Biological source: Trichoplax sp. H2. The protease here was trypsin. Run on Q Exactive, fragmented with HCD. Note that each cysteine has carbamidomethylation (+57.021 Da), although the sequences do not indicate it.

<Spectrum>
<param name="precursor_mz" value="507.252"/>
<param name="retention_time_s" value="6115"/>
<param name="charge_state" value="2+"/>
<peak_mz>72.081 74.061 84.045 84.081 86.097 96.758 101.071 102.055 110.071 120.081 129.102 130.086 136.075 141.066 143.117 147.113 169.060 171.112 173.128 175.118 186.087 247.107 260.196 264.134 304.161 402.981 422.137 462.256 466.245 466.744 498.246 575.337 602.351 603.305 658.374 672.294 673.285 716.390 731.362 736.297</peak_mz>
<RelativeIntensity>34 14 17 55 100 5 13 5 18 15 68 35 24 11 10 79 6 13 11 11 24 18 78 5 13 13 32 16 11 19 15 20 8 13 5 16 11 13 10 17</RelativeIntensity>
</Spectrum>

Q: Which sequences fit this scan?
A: QYM(ox)LSDIK - confident, 99%

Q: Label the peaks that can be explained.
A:
mz,ion
86.097,immonium L/I
147.113,y(1)
260.196,y(2)
129.102,y(1)-H2O
84.081,immonium K-NH3
130.086,y(1)-NH3
422.137,b(3)-NH3
136.075,immonium Y
575.337,y(5)
736.297,b(6)-H2O
84.045,immonium Q-NH3
462.256,y(4)
498.246,p-H2O^2
101.071,a(1)
658.374,y(6)-CH4SO
264.134,a(2)

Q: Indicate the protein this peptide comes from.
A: Uncharacterized protein (TRIADDRAFT_63589, B3RK89, Trichoplax adhaerens), residues 177 to 184.

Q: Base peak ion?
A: That's immonium L/I at m/z 86.097, in other words the immonium ion of leucine or isoleucine.